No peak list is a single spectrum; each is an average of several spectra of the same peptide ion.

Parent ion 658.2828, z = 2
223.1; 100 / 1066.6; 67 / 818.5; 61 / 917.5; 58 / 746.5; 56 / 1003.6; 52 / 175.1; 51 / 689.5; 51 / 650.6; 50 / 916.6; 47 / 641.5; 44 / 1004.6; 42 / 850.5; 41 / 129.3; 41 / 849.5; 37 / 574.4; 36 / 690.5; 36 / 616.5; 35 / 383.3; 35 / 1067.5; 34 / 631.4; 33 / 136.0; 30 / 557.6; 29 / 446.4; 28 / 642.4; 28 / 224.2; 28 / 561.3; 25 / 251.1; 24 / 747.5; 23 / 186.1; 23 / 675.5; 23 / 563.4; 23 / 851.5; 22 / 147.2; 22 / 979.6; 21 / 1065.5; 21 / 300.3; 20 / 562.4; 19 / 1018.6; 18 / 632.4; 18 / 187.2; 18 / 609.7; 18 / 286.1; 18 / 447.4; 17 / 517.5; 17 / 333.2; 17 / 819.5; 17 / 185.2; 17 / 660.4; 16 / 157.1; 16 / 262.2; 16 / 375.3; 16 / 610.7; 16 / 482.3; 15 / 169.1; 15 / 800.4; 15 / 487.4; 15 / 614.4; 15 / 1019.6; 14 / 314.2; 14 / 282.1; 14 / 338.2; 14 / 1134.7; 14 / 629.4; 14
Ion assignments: y1 at 175.1, y2 at 262.2, y3 at 333.2, y4 at 446.4, y5 at 561.3, y6 at 689.5, y7 at 849.5, y9 at 1065.5, b2 at 251.1, b3 at 338.2, a2 at 223.1, immonium Y at 136.0
Sequences that fit:
1) SYSEC[Carbamidomethyl]QDLASR - confident
Elemental formula: C52H82N16O22S; Matched intensity: 23%; Bonds covered: 9 of 10; Order taken from the database: S1-Y2

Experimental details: The sample under study is from Zea mays. Fragmentation technique: HCD. Expect fragment mass errors of up to 0.5 m/z.